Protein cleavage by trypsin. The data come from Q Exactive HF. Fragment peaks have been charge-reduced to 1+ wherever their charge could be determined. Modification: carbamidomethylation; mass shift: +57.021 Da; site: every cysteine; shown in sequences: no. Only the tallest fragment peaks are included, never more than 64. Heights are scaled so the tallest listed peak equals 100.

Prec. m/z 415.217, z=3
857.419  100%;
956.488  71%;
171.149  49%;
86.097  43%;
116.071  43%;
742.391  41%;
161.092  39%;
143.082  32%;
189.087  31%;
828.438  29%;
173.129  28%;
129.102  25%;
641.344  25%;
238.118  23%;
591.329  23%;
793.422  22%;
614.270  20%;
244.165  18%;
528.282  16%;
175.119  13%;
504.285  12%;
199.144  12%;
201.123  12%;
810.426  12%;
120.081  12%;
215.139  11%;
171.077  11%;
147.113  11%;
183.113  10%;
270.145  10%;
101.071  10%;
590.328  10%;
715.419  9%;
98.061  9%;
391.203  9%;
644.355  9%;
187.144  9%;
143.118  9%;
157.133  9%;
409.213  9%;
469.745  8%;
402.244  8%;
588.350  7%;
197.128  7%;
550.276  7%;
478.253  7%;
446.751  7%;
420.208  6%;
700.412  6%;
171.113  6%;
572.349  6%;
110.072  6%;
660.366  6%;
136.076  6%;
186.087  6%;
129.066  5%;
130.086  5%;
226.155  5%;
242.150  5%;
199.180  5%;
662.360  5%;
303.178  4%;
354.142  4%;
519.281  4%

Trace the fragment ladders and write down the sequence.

The precursor is at m/z 415.217, its charge is 3+, and its neutral mass is 1242.629 Da.

y series, C-terminal end first, starting from the mass of water plus a proton (19.018):
y1 147.113: +128.095 = K
y2 244.165: +97.052 = P
y3 391.203: +147.038 = M(+15.99)
y4 504.285: +113.082 = L/I
y5 641.344: +137.059 = H
y6 742.391: +101.047 = T
y7 857.419: +115.028 = perhaps D
y8 956.488: +99.069 = V
Going from the last y ion to the whole peptide (MH+): 287.15 = a gap that may be M + R (this step gives no order)

Partial sequence: [287.15]V[115.028]THLM[Oxidation]PK. Any L could be I.

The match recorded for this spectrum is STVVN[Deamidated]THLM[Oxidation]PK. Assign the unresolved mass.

Gap 287.15 -> STV (287.148)
Gap 115.028 -> N[Deamidated] (115.027)
Whole peptide: calculated 1242.628 Da, measured 1242.629.

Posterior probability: 99%
Peak annotations:
immonium L/I 86.097
immonium H 110.072
y(1)-H2O 129.102
y(1)-NH3 130.086
y(1) 147.113
a(2) 161.092
b(2)-H2O 171.077
int(VV-CO) 171.149
int(TV-CO) 173.129
int(TV-H2O) 183.113
b(2) 189.087
int(VV) 199.144
int(TV) 201.123
y(2)-H2O 226.155
y(2) 244.165
b(3)-H2O 270.145
int(N[Deamidated]TH) 354.142
y(3) 391.203
parent-H2O+++ 409.213
y(7)-H2O++ 420.208
y(8)-H2O++ 469.745
y(4) 504.285
y(9)-H2O++ 519.281
y(9)++ 528.282
y(5) 641.344
y(6) 742.391
y(7)-CH4SO 793.422
y(7) 857.419
y(8) 956.488